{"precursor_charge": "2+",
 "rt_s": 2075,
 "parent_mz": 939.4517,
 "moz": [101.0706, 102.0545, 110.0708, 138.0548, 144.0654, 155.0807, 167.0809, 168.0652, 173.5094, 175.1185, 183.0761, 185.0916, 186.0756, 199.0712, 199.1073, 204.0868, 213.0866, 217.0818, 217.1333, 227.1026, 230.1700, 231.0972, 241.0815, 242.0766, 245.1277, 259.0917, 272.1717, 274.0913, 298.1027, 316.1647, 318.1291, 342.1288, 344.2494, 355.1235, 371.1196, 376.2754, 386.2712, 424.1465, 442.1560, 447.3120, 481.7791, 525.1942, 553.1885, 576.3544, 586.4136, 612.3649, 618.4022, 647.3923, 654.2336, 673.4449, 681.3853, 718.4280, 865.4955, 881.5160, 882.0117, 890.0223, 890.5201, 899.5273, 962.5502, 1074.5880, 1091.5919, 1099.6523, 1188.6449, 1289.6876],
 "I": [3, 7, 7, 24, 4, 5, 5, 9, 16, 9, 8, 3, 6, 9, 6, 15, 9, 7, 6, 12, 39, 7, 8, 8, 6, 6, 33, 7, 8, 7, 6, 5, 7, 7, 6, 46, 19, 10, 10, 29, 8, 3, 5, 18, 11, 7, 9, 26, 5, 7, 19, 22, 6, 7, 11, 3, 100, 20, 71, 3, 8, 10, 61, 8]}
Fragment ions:
376.2754	y1
447.3120	y2
576.3544	y3
647.3923	y4
718.4280	y5
865.4955	y6
962.5502	y7
1091.5919	y8
1188.6449	y9
1289.6876	y10
183.0761	b2-H2O
298.1027	b3-H2O
355.1235	b4-H2O
442.1560	b5-H2O
102.0545	a1
316.1647	internal PFA
318.1291	internal SET
230.1700	intact tag
Leading candidate: EADGSETPEPFAAEAK[TMT6plex]
Estimated confidence: 0.99
Modifications: a TMT 6/10/11-plex tag on K16
Elemental formula: C78[13C]4H125N18[15N]O31
Theoretical neutral mass: 1876.8893 Da
Share of listed intensity explained: 43%
Bonds covered: 10 of 15
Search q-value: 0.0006
Measured neutral mass: 1876.889 Da

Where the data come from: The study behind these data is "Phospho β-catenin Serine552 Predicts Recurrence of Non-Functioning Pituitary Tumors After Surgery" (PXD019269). The analysed material came from Homo sapiens. Proteolytic enzyme: trypsin. Tandem mass spectra were obtained on LTQ Orbitrap by means of HCD fragmentation.